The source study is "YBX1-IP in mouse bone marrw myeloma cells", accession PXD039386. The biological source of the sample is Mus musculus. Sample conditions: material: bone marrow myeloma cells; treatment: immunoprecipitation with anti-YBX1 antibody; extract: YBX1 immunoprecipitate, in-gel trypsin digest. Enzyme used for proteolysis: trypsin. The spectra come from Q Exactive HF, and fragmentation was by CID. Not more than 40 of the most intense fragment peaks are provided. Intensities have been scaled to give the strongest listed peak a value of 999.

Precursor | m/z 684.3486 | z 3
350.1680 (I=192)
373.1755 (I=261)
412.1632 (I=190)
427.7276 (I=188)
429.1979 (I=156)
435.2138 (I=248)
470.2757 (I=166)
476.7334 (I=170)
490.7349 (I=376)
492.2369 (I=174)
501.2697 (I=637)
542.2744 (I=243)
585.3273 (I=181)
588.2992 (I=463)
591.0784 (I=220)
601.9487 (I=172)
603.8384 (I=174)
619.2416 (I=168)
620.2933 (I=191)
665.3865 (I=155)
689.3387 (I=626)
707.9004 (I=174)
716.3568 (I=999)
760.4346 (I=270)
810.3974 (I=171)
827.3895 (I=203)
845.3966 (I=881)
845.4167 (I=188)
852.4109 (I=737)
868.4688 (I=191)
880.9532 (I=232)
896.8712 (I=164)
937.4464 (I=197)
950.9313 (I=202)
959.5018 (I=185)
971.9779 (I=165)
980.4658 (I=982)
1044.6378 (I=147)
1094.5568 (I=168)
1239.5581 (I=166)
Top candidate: SFH[Carbamidomethyl]IFYQLIEGASPEQK (35%); alternatively [Carbamidomethyl]-SFHIFYQLIEGASPEQK (35%); alternatively other (30%)
Same sequence; the site is what is uncertain.
Neutral mass: 2050.024 Da
Fragment assignments (top candidate):
m/z 716.3568: y7
m/z 980.4658: b7
m/z 845.3966: y8
m/z 852.4109: b6
m/z 501.2697: y4
m/z 689.3387: b5
m/z 588.2992: y5
m/z 490.7349: b7^2
m/z 542.2744: b4
m/z 827.3895: y8-H2O
m/z 350.1680: y7-NH3^2